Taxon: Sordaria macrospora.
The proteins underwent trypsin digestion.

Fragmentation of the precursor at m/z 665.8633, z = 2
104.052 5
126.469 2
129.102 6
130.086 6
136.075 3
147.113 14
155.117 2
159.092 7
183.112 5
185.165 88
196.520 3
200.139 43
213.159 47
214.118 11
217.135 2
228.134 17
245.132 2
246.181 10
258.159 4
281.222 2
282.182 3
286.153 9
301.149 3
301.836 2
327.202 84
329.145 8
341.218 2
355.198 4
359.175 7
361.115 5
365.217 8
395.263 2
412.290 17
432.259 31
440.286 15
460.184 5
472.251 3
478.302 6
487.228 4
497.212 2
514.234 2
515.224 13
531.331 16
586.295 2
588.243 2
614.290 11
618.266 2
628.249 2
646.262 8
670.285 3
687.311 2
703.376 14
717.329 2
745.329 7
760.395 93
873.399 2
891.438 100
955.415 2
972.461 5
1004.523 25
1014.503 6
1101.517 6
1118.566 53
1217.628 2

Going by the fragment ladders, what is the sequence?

Neutral precursor mass: 1329.712 Da, from m/z 665.8633 at charge 2+.

y series read C-terminus first; origin at water plus a proton (19.018):
y1 147.113: +128.095 = K
y2 246.181: +99.068 = V
y3 432.259: +186.078 = W
y4 531.331: +99.072 = V
y6 703.376: +172.045 = a gap, perhaps D + G
y7 760.395: +57.019 = G
y8 891.438: +131.043 = M
y9 1004.523: +113.085 = L/I
y10 1118.566: +114.043 = N
y11 1217.628: +99.062 = V
End of the y ladder to MH+: 113.09 = L/I

b ions, from the N-terminus, starting at a proton (1.007):
b2 213.159: +212.152 = a gap, perhaps L/I + V
b3 327.202: +114.043 = N
b4 440.286: +113.084 = L/I

That gives LVNLMG[172.045]VWVK; these steps do not settle the rest. L = Leu or Ile.

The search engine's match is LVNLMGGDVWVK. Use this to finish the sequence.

GD weighs 172.048, for the gap of 172.045.
Calculated mass 1329.711 Da; observed 1329.712 Da.

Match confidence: 0.99
Annotation: 104.05 imm M, 129.10 y1-H2O, 130.09 y1-NH3, 147.11 y1, 159.09 imm W, 185.17 a2, 200.14 NL-CO internal, 213.16 b2, 214.12 VN internal, 217.14 LM-CO internal, 228.13 NL internal, 245.13 LM internal, 246.18 y2, 258.16 VW-CO internal, 286.15 VW internal, 327.20 b3, 329.15 GGDV internal, 359.18 NLM internal, 361.12 MGGD internal, 412.29 a4, 432.26 y3, 440.29 b4, 531.33 y4, 703.38 y6, 760.40 y7, 891.44 y8, 1004.52 y9, 1118.57 y10, 1217.63 y11